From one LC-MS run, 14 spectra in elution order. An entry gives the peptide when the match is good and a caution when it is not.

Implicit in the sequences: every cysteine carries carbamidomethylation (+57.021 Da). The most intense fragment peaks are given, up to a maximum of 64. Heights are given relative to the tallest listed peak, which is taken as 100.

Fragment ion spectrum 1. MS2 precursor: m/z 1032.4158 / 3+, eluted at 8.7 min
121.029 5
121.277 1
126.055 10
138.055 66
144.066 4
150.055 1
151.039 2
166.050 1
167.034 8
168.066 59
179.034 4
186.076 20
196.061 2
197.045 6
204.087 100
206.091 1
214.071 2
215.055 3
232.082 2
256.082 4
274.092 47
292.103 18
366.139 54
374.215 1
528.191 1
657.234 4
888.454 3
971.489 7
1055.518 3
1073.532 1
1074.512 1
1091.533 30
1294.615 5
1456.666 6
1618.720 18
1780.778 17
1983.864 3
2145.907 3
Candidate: unknown

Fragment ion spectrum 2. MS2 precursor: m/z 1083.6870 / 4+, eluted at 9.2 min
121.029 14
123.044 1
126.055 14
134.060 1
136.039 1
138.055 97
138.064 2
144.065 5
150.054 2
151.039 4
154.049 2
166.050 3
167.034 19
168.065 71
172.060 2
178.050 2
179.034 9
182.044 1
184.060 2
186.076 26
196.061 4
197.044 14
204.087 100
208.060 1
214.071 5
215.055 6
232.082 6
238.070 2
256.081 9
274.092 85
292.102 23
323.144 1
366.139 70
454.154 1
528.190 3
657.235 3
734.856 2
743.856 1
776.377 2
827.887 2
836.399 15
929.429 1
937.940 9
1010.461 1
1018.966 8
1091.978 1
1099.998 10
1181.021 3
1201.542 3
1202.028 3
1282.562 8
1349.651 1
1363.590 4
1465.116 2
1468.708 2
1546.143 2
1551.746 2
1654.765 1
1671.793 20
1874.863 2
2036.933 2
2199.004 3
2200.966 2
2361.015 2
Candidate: no reliable match

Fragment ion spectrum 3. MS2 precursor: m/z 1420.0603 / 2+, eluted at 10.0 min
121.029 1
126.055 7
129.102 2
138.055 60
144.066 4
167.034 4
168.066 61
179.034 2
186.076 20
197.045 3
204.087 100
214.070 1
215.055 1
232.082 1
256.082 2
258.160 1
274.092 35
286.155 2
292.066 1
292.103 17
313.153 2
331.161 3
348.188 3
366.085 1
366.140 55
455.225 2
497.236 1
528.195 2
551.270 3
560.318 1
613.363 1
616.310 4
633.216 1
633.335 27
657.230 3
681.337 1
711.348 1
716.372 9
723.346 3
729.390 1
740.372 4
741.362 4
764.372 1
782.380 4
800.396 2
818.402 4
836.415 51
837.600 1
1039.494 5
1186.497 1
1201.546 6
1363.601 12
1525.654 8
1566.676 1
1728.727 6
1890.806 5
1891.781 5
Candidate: none found

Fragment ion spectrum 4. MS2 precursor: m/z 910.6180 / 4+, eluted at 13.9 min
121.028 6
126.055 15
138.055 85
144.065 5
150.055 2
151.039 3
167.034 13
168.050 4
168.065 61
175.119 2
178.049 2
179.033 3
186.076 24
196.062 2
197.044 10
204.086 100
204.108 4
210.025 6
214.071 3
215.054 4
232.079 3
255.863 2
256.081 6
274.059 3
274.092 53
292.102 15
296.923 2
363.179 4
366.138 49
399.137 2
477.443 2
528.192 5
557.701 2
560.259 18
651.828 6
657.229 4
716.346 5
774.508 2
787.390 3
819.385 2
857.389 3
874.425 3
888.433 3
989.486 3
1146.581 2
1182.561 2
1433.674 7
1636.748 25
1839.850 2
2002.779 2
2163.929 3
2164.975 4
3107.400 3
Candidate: GTAN(+2204.77)TTTAGVPCQR as its M+1 isotope
Confidence: 0.90
Matched intensity: 79%
Taxon: Homo sapiens
Annotation: 204.086 = ox HexNAc, 138.055 = ox HexNAc fragment, 168.065 = ox HexNAc-2H2O, 274.092 = ox NeuAc-H2O, 366.138 = ox HexHexNAc, 1636.748 = Y1, 186.076 = ox HexNAc-H2O, 560.259 = y4, 292.102 = ox NeuAc, 1433.674 = Y0, 716.346 = y6, 528.192 = ox Hex2HexNAc, 144.065 = ox HexNAc fragment, 657.229 = ox HexHexNAcNeuAc, 888.433 = y8, 989.486 = y9, 787.390 = y7, 2163.929 = Y4, 874.425 = b10, 175.119 = y1, 1839.850 = Y2

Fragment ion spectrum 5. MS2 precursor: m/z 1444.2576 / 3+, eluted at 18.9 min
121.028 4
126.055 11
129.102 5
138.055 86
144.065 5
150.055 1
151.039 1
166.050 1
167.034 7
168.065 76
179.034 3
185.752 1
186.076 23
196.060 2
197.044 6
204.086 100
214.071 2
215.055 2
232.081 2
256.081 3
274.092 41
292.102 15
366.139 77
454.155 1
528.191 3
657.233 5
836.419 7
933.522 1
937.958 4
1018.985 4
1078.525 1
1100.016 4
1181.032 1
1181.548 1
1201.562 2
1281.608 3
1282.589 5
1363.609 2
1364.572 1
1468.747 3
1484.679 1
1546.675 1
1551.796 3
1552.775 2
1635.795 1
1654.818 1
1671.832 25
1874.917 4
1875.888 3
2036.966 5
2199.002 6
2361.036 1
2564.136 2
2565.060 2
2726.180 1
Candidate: no peptide assigned

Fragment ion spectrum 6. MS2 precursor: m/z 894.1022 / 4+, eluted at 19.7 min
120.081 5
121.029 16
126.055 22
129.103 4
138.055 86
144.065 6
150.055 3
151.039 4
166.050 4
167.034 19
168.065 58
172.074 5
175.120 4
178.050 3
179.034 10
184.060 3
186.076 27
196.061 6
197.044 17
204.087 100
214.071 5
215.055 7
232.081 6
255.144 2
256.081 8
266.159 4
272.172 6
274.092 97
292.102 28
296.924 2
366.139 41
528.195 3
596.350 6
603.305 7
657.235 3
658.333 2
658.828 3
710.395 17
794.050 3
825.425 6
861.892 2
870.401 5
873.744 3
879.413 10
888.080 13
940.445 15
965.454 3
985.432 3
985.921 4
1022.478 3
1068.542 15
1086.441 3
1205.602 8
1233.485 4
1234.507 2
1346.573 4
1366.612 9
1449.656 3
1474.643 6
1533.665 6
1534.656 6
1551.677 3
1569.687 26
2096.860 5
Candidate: N(+2204.77)ETGPYQCEIR as its M+2 isotope
Confidence: 0.90
Matched intensity: 61%
Annotation: 204.087 = ox HexNAc, 274.092 = ox NeuAc-H2O, 138.055 = ox HexNAc fragment, 168.065 = ox HexNAc-2H2O, 366.139 = ox HexHexNAc, 292.102 = ox NeuAc, 186.076 = ox HexNAc-H2O, 1569.687 = Y1, 1366.612 = Y0, 144.065 = ox HexNAc fragment, 2096.860 = Y4, 175.120 = y1, 528.195 = ox Hex2HexNAc, 1022.478 = y8, 965.454 = y7, 657.235 = ox HexHexNAcNeuAc

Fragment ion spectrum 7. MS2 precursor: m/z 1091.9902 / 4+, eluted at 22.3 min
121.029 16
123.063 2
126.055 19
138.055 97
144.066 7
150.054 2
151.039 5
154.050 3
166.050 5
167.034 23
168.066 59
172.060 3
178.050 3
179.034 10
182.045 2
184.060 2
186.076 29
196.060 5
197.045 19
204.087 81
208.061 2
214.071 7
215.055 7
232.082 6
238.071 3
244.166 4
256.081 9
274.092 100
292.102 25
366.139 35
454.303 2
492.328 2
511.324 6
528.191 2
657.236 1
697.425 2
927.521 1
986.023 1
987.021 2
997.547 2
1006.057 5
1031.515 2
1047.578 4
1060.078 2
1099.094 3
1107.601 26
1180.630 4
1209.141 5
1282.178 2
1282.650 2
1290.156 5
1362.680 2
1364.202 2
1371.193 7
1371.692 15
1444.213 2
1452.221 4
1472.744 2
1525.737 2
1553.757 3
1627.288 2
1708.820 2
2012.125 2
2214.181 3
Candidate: KLHINHNNLTESVGPLPK, glycosylated (about 2353 Da of glycan, composition uncertain), taking the precursor as the M+1 isotope peak
Confidence: 0.90
Annotation: 138.055 = ox HexNAc fragment, 204.087 = ox HexNAc, 168.066 = ox HexNAc-2H2O, 366.139 = ox HexHexNAc, 186.076 = ox HexNAc-H2O, 1107.601 = Y1^2+, 1371.692 = Y4^2+ iso1, 1371.193 = Y4^2+, 144.066 = ox HexNAc fragment, 511.324 = y5, 1290.156 = Y3^2+, 1209.141 = Y2^2+, 1006.057 = Y0^2+, 244.166 = y2, 1452.221 = Y5^2+, 2214.181 = Y1, 697.425 = y7, 528.191 = ox Hex2HexNAc, 454.303 = y4, 492.328 = b4, 927.521 = y9

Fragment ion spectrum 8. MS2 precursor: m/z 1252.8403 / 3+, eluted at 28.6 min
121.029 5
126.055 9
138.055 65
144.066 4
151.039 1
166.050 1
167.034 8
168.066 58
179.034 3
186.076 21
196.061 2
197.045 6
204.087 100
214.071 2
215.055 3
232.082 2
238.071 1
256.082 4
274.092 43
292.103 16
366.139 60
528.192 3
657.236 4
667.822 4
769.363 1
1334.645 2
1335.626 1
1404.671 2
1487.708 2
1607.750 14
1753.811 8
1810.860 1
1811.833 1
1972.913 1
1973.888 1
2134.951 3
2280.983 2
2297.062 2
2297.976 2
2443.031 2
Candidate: no confident match

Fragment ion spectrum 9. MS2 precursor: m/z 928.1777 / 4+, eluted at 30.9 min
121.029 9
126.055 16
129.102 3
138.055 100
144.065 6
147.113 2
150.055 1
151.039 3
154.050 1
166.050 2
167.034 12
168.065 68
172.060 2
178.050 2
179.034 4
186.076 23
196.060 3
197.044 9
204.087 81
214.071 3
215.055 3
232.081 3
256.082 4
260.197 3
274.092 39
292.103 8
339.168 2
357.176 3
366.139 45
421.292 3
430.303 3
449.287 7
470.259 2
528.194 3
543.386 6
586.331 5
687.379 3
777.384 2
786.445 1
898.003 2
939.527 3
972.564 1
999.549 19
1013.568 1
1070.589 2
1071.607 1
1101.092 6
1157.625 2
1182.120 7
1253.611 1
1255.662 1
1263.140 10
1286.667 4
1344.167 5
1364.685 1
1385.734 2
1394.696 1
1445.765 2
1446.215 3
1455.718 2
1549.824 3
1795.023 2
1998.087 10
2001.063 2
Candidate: VVLHPN(+1913.68)YSQVDIGLIK as its M+1 isotope
Confidence: 0.90
Matched intensity: 78%
Taxon: Homo sapiens
Annotation: 138.055 = ox HexNAc fragment, 204.087 = ox HexNAc, 168.065 = ox HexNAc-2H2O, 366.139 = ox HexHexNAc, 274.092 = ox NeuAc-H2O, 186.076 = ox HexNAc-H2O, 999.549 = Y1^2+, 1263.140 = Y4^2+, 1998.087 = Y1, 292.103 = ox NeuAc, 449.287 = b4, 1182.120 = Y3^2+, 543.386 = y5, 1101.092 = Y2^2+, 144.065 = ox HexNAc fragment, 1344.167 = Y5^2+, 129.102 = y1-H2O, 421.292 = a4, 528.194 = ox Hex2HexNAc, 430.303 = y4, 260.197 = y2, 898.003 = Y0^2+, 147.113 = y1, 1795.023 = Y0, 972.564 = y9

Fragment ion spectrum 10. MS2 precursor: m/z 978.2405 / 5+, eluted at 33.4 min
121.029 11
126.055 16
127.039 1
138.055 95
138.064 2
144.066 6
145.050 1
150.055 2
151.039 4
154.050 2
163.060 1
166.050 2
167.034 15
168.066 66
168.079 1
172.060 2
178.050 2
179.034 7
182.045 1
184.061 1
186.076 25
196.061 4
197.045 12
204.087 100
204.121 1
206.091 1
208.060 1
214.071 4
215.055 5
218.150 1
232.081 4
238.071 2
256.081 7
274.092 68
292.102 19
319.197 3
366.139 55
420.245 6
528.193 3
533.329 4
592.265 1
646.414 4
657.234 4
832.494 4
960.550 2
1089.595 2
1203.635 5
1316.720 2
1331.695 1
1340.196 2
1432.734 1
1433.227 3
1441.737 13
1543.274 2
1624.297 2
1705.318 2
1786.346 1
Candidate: MVSHHNLTTGATLINEQWLLTTAK, glycosylated (about 2206 Da of glycan, composition uncertain), taking the precursor as the M+2 isotope peak
Confidence: 0.90
Annotation: 204.087 = ox HexNAc, 138.055 = ox HexNAc fragment, 274.092 = ox NeuAc-H2O, 168.066 = ox HexNAc-2H2O, 366.139 = ox HexHexNAc, 186.076 = ox HexNAc-H2O, 292.102 = ox NeuAc, 1441.737 = Y1^2+, 144.066 = ox HexNAc fragment, 420.245 = y4, 1203.635 = y10, 832.494 = y7, 533.329 = y5, 646.414 = y6, 657.234 = ox HexHexNAcNeuAc, 528.193 = ox Hex2HexNAc, 319.197 = y3, 1316.720 = y11, 960.550 = y8, 1705.318 = Y4^2+, 1340.196 = Y0^2+, 1624.297 = Y3^2+, 1543.274 = Y2^2+, 1089.595 = y9, 592.265 = b5, 1786.346 = Y5^2+, 218.150 = y2

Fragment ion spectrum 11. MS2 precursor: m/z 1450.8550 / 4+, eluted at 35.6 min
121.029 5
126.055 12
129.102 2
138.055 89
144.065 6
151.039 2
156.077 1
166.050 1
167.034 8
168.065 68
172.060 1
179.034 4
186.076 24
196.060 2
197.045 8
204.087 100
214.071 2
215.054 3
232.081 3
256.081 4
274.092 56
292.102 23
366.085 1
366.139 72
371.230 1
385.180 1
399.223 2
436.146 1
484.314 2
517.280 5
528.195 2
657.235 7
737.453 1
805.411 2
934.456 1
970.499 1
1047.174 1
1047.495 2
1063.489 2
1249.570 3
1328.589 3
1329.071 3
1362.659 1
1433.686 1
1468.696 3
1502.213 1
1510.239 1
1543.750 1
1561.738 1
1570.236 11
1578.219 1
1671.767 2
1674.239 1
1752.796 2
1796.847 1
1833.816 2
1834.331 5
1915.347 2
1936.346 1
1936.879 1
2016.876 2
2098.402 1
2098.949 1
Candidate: LKELPGVCNETMMALWEECKPCLK plus an N-glycan near 2864 Da; its composition is open
Confidence: 0.90
Annotation: 204.087 = ox HexNAc, 138.055 = ox HexNAc fragment, 366.139 = ox HexHexNAc, 168.065 = ox HexNAc-2H2O, 186.076 = ox HexNAc-H2O, 1570.236 = Y1^2+, 144.065 = ox HexNAc fragment, 517.280 = y4, 1834.331 = Y4^2+ iso1, 1249.570 = y9, 1468.696 = Y0^2+, 1752.796 = Y3^2+, 528.195 = ox Hex2HexNAc, 1671.767 = Y2^2+, 1833.816 = Y4^2+, 805.411 = y6, 129.102 = y1-H2O, 484.314 = b4, 1063.489 = y8, 371.230 = b3, 934.456 = y7, 1433.686 = y11, 1796.847 = y14, 737.453 = b7, 1047.174 = Y1^3+, 1362.659 = y10

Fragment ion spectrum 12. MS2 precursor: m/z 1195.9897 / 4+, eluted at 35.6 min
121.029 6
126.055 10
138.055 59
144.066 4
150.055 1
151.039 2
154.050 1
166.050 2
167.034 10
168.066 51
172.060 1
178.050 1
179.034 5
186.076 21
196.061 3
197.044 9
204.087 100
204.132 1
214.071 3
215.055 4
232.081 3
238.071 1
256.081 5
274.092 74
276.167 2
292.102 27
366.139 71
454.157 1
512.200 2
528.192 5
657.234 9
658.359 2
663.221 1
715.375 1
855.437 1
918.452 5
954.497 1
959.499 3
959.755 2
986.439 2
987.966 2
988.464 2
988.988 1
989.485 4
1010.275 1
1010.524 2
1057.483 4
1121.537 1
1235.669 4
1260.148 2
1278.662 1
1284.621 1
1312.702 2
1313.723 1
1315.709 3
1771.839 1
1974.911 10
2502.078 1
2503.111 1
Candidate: VCQDCPLLAPLN(+3007.06)DTR as its M+2 isotope
Confidence: 0.90
Matched intensity: 78%
Taxon: Homo sapiens
Annotation: 204.087 = ox HexNAc, 274.092 = ox NeuAc-H2O, 366.139 = ox HexHexNAc, 138.055 = ox HexNAc fragment, 168.066 = ox HexNAc-2H2O, 292.102 = ox NeuAc, 186.076 = ox HexNAc-H2O, 657.234 = ox HexHexNAcNeuAc, 528.192 = ox Hex2HexNAc, 1057.483 = b9, 144.066 = ox HexNAc fragment, 986.439 = b8, 988.464 = Y1^2+ iso1, 276.167 = y2, 987.966 = Y1^2+, 512.200 = ox HexHexNAcFuc, 663.221 = b5, 1771.839 = Y0, 715.375 = y6

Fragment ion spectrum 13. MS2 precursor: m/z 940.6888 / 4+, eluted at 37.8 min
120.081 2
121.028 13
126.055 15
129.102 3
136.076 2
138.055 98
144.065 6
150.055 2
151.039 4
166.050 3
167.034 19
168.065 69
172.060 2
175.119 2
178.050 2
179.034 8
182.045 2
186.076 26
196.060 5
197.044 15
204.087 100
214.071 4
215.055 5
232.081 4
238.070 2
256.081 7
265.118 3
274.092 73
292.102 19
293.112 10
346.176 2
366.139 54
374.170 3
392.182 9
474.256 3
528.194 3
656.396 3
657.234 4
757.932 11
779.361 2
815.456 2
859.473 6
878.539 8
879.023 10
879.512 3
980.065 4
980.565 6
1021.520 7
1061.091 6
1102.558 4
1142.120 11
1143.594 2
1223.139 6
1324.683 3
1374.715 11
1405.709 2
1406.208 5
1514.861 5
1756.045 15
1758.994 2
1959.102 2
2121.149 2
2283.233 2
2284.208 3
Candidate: unknown

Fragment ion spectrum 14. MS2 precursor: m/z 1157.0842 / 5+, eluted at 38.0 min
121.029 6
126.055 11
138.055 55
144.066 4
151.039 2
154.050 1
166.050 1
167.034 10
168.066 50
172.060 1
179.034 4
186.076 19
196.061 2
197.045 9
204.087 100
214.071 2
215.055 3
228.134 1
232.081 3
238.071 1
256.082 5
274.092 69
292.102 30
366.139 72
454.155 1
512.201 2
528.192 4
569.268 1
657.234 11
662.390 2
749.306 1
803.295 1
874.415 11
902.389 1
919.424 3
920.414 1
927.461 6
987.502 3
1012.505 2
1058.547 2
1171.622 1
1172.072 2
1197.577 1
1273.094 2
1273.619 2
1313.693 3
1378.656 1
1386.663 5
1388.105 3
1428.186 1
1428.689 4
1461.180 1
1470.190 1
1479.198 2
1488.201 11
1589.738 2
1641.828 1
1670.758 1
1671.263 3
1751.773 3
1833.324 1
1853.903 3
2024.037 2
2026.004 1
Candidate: N(+3007.06)ISDGFDGIPDNVDAALALPAHSYSGR as its M+2 isotope
Confidence: 0.90
Matched intensity: 85%
Taxon: Homo sapiens
Annotation: 204.087 = ox HexNAc, 366.139 = ox HexHexNAc, 274.092 = ox NeuAc-H2O, 138.055 = ox HexNAc fragment, 168.066 = ox HexNAc-2H2O, 292.102 = ox NeuAc, 186.076 = ox HexNAc-H2O, 1488.201 = Y1^2+, 874.415 = y8, 657.234 = ox HexHexNAcNeuAc, 927.461 = y18^2+, 1386.663 = Y0^2+, 528.192 = ox Hex2HexNAc, 144.066 = ox HexNAc fragment, 1751.773 = Y4^2+, 1853.903 = y18, 1671.263 = Y3^2+ iso1, 919.424 = b9, 1313.693 = y13, 987.502 = y9, 1273.094 = y25^2+, 1058.547 = y10, 2024.037 = y20, 512.201 = ox HexHexNAcFuc, 1589.738 = Y2^2+, 1172.072 = y23^2+, 1012.505 = y20^2+, 1641.828 = y16, 1670.758 = Y3^2+, 749.306 = b7, 1171.622 = y11, 902.389 = b9-NH3, 569.268 = y5, 228.134 = b2

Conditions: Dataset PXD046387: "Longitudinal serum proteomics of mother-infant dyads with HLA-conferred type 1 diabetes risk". The biological source of the sample is Homo sapiens. Enzymatic digestion was performed using trypsin. MS/MS on Q Exactive HF, fragmentation by HCD.